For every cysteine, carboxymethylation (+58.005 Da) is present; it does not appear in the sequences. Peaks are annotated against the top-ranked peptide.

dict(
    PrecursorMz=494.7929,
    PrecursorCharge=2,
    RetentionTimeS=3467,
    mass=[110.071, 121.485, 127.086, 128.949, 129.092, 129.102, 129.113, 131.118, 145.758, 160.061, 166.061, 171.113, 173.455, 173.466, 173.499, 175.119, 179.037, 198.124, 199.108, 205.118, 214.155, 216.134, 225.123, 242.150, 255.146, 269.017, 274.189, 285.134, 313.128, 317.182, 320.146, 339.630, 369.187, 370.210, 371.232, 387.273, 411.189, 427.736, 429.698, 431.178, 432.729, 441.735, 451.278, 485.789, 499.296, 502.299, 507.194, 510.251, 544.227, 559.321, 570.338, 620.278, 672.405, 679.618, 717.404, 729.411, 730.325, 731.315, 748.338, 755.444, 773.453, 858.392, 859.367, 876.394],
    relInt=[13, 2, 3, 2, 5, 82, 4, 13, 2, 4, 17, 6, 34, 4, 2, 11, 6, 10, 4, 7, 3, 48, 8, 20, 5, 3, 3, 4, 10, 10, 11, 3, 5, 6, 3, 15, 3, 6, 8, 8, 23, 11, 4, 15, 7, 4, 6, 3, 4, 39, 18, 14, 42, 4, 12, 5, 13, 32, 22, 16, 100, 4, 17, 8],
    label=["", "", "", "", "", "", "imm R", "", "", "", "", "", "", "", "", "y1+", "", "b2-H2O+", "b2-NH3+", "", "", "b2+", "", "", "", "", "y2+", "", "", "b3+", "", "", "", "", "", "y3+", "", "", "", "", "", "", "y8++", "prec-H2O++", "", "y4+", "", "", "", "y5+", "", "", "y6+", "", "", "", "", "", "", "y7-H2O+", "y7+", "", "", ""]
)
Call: SKTLGDLVR, very strong, 99%
PTMs: none
Molecular formula: C42H77N13O14
Calculated mass: 987.5713 Da
Explained intensity: 39%
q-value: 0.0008
Order not shown by the fragments: none

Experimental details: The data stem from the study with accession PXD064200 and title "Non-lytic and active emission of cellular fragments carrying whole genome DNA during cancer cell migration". Taxon: Mus musculus. Peptides were generated by digestion with trypsin. Instrument: Orbitrap Fusion.